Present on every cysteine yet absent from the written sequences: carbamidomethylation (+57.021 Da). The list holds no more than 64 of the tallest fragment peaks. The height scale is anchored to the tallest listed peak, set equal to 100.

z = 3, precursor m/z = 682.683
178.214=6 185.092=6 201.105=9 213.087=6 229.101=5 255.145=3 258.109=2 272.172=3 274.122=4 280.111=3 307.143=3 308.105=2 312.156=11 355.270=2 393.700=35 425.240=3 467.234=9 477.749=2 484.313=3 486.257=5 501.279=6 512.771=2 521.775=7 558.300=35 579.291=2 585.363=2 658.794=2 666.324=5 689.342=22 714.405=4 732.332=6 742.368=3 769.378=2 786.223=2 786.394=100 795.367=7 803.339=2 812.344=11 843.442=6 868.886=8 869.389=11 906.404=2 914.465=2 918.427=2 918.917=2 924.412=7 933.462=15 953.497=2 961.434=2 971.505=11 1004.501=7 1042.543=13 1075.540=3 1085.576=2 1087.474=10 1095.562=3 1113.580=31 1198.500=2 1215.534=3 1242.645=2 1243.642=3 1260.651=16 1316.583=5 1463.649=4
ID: KLLETEEQAAFPMGGATPR [99%]
Mods: none; Monoisotopic mass: 2045.0252 Da; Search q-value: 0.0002; Order taken from the database: K1-L3, G15-T17, P18-R19
Labelled peaks: 201.105 = int. PM-CO, 229.101 = int. PM, 255.145 = y(2)-NH3, 258.109 = int. EQ, 272.172 = y(2), 355.270 = b(3), 393.700 = y(8)(2+), 467.234 = y(9)(2+), 484.313 = b(4), 486.257 = b(8)(2+), 501.279 = y(5), 512.771 = b(9)-H2O(2+), 521.775 = b(9)(2+), 558.300 = y(6), 585.363 = b(5), 689.342 = y(7), 714.405 = b(6), 786.394 = y(8), 843.442 = b(7), 933.462 = y(9), 953.497 = b(8)-H2O, 971.505 = b(8), 1004.501 = y(10), 1042.543 = b(9), 1075.540 = y(11), 1095.562 = b(10)-H2O, 1113.580 = b(10), 1242.645 = b(11)-H2O, 1243.642 = b(11)-H2O iso1, 1260.651 = b(11)

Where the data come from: Derived from Macaca mulatta. Conditions of this sample: material: depleted plasma; health: cortical injury of primary motor cortex; time: 14 days after injury (before second infusion). The digesting enzyme was trypsin. MS instrument: Orbitrap Fusion Lumos | fragmentation: HCD.